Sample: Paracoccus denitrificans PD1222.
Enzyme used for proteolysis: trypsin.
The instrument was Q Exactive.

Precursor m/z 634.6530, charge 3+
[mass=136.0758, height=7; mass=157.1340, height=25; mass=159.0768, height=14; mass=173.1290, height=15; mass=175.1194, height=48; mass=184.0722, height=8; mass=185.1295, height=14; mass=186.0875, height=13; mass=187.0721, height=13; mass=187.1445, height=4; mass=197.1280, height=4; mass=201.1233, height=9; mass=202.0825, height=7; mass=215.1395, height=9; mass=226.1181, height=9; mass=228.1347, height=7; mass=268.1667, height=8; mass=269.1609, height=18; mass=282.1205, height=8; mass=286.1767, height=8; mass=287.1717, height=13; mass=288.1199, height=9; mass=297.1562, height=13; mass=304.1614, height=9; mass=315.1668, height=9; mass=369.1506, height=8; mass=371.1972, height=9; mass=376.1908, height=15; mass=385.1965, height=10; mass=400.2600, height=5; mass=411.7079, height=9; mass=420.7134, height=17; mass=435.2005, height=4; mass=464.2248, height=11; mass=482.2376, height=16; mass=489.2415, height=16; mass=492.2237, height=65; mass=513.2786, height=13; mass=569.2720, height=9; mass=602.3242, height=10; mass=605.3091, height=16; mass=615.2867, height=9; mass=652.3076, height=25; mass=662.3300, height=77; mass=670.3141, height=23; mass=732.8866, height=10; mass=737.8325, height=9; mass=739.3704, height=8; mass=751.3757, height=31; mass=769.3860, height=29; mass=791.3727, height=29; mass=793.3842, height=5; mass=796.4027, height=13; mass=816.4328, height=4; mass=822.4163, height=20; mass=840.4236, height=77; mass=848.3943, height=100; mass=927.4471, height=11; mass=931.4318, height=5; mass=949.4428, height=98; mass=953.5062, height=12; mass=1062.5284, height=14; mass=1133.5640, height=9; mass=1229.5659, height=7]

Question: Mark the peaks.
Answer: 157.1340 AI-CO internal | 159.0768 TG internal | 173.1290 SL-CO internal | 175.1194 y1 | 185.1295 AI internal | 187.0721 GE internal | 187.1445 IT-CO internal | 197.1280 IT-H2O internal | 201.1233 SL internal | 215.1395 IT internal | 228.1347 GLG internal | 268.1667 AIT-H2O internal | 282.1205 b3 | 286.1767 AIT internal | 288.1199 TGE internal | 304.1614 y2 | 369.1506 b4 | 376.1908 b8-H2O^2+ | 385.1965 b8^2+ | 411.7079 b9-H2O^2+ | 420.7134 b9^2+ | 435.2005 y3 | 464.2248 b5-H2O | 482.2376 b5 | 492.2237 y4 | 569.2720 b6 | 605.3091 y5 | 652.3076 b7-H2O | 662.3300 y6 | 670.3141 b7 | 751.3757 b8-H2O | 769.3860 b8 | 791.3727 y7 | 822.4163 b9-H2O | 840.4236 b9 | 848.3943 y8 | 931.4318 y9-H2O | 949.4428 y9 | 953.5062 b10 | 1062.5284 y10 | 1133.5640 y11

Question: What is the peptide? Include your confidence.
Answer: SGHSLSTVAITGEGLGMER
Certainty: 99%

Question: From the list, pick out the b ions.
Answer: b3, b4, b5, b6, b7, b8, b9 and b10.

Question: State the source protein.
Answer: Peptidase U62, modulator of DNA gyrase (Pden_2687, A1B5I0), residues 177 to 195.

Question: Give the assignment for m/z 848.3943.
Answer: The peak at m/z 848.3943 is assigned to y8, which represents the last 8 residues (GEGLGMER), charge 1+.